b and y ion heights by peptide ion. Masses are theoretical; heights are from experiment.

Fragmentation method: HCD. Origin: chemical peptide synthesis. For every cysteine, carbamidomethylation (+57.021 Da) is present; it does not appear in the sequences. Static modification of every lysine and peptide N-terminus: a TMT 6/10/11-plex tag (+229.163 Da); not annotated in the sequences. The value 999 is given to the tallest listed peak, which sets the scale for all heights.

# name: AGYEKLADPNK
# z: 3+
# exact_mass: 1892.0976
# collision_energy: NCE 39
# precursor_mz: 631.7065
      peak       mass          I      label
         1   1306.741         30         b8
         2   1007.593         20         b5
         3    886.520         20         y6
         4    796.956         20      y10^2
         5    773.435         50         y5
         6    768.445         20       y9^2
         7    759.422         20      b10^2
         8    702.398         60         y4
         9    686.914         20       y8^2
        10    653.874        929       b8^2
        11    650.335         70         b4
        12    596.361        100       b7^2
        13    587.371        999         y3
        14    560.842         90       b6^2
        15    521.292         40         b3
        16    504.300        100       b5^2
        17    490.319         90         y2
        18    376.276        170         y1
        19    358.229         40         b2
        20    301.207         80         b1
        21    294.189         10       y3^2

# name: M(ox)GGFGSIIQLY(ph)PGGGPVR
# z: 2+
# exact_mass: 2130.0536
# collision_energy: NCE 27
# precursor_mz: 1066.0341
      peak       mass          I      label
         1   1492.711        420        b11
         2   1436.730         80        y13
         3   1349.698        100        y12
         4   1249.681        260        b10
         5   1236.614        340        y11
         6   1136.597        250         b9
         7   1123.530        140        y10
         8   1008.539        470         b8
         9    995.471        260         y9
        10    895.455        210         b7
        11    882.387        470         y8
        12    782.370        130         b6
        13    695.338         70         b5
        14    639.357        999         y7
        15    638.317        110         b4
        16    491.249         90         b3
        17    485.283        100         y5
        18    434.227         60         b2
        19    428.262        100         y4
        20    377.206        240         b1
        21    371.240        160         y3
        22    175.119        300         y1

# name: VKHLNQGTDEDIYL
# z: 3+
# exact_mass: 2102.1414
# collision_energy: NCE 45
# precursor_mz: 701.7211
      peak       mass          I      label
         1   1050.682         30         b5
         2    936.639         20         b4
         3    848.457         60      b11^2
         4    823.555         90         b3
         5    790.943         20      b10^2
         6    726.422        130       b9^2
         7    686.497        110         b2
         8    668.909         20       b8^2
         9    618.385        110       b7^2
        10    589.874        140       b6^2
        11    525.845        440       b5^2
        12    468.823        290       b4^2
        13    412.281        999       b3^2
        14    343.752        270       b2^2
        15    329.239        200         b1
        16    295.165        270         y2
        17    132.102        110         y1